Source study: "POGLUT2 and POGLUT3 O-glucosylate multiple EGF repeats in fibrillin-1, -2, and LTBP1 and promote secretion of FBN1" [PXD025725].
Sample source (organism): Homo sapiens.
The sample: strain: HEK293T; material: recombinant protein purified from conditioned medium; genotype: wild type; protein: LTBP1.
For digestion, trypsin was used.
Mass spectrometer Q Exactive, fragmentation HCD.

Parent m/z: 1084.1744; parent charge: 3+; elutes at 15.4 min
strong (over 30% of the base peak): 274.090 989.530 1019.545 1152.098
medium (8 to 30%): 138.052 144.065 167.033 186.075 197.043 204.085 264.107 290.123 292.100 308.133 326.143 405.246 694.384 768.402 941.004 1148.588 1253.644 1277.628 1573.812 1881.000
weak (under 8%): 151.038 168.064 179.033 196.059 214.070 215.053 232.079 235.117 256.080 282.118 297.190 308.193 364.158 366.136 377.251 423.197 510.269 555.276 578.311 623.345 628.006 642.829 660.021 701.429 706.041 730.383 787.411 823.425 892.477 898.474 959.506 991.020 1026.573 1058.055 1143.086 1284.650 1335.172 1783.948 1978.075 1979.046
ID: STHPPPLPAKEEPVEALTFSR with O-linked sugar of composition HexNAc1Hex1NeuAc2 (+947.323 Da); the site is not settled
Confidence in the match: very likely
Neutral mass: 3249.501 Da
Labelled peaks:
144.065 → HexNAc fragment oxonium
168.064 → HexNAc-2H2O oxonium
186.075 → HexNAc-H2O oxonium
204.085 → HexNAc oxonium
235.117 → int HP
274.090 → NeuAc-H2O oxonium
292.100 → NeuAc oxonium
297.190 → int PAK
308.133 → b3-H2O
308.193 → int PPL
326.143 → b3
366.136 → HexHexNAc oxonium
405.246 → int PPPL
423.197 → b4
510.269 → y4
555.276 → int PAKEE
578.311 → b11++
623.345 → y5
642.829 → b12++
660.021 → y18+++
694.384 → y6
730.383 → b7
768.402 → Y0+++
787.411 → y14++
823.425 → y7
892.477 → y16++
898.474 → b9
941.004 → y17++
989.530 → y18++
1019.545 → y9
1026.573 → b10
1058.055 → y19++
1148.588 → y10
1152.098 → Y0++
1253.644 → Y1++
1277.628 → y11
1284.650 → b12
1573.812 → y14
1783.948 → y16
1881.000 → y17